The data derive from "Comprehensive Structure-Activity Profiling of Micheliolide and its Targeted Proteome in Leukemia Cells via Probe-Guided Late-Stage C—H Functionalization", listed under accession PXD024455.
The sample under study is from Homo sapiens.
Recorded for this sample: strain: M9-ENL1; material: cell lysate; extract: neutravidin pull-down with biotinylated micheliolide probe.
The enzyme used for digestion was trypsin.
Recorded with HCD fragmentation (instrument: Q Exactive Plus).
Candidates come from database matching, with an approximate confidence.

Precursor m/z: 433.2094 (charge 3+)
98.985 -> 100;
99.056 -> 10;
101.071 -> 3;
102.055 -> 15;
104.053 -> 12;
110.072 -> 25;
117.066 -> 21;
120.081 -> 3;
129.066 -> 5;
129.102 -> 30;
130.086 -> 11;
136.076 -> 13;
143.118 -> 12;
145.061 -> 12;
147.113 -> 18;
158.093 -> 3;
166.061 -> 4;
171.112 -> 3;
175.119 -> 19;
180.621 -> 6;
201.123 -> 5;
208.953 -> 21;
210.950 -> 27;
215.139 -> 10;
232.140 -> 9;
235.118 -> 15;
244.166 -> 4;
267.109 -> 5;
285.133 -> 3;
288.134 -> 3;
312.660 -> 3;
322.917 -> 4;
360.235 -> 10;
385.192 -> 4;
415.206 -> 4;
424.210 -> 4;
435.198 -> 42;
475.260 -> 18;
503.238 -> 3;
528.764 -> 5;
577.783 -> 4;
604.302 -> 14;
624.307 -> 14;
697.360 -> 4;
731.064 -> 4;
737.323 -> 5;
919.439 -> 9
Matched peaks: y1 147.11; y3 360.24; y3 2+ 180.62; y4 475.26; y5 604.30; y8 919.44; y9 2+ 528.76; y10 3+ 385.19; b2 145.06; y1-H2O 129.10; y1-NH3 130.09; a2 117.07; Imm-E 102.06; Imm-H 110.07
Candidate sequences:
* GSPHESVEDGRK, confident, 99%
Calculated monoisotopic mass: 1296.6058 Da
Cleavages seen: 7 of 11